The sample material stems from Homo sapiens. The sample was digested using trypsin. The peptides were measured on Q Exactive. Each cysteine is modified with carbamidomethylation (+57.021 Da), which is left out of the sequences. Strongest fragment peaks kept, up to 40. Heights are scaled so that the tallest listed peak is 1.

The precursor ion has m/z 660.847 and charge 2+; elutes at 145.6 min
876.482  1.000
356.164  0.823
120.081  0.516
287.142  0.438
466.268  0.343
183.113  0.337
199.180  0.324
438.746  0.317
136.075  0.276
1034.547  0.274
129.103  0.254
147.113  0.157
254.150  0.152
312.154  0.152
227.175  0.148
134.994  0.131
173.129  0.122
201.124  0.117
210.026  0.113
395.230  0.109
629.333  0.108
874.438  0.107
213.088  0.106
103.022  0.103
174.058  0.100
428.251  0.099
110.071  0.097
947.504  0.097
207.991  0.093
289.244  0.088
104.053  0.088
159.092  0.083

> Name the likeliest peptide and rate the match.
[Acetyl]-MISAPDVVAFTK (prob. 0.99)

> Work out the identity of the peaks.
  104.053 M immonium
  120.081 F immonium
  129.103 y1-H2O
  147.113 y1
  173.129 IS-CO internal
  174.058 b1
  183.113 IS-H2O internal
  201.124 IS internal
  213.088 PD internal
  287.142 b2
  312.154 PDV internal
  356.164 b3-H2O
  395.230 y3
  438.746 y8 2+
  466.268 y4
  629.333 PDVVAF internal
  876.482 y8
  1034.547 y10

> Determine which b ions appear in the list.
b1 and b2.

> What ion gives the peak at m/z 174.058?
m/z 174.058 represents b1, namely the first residue (M), charge 1+.

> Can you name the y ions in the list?
y1, y3, y4, y8 and y10.

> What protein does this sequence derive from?
Guanine nucleotide exchange protein SMCR8 (SMCR8, Q8TEV9), residues 1 to 12.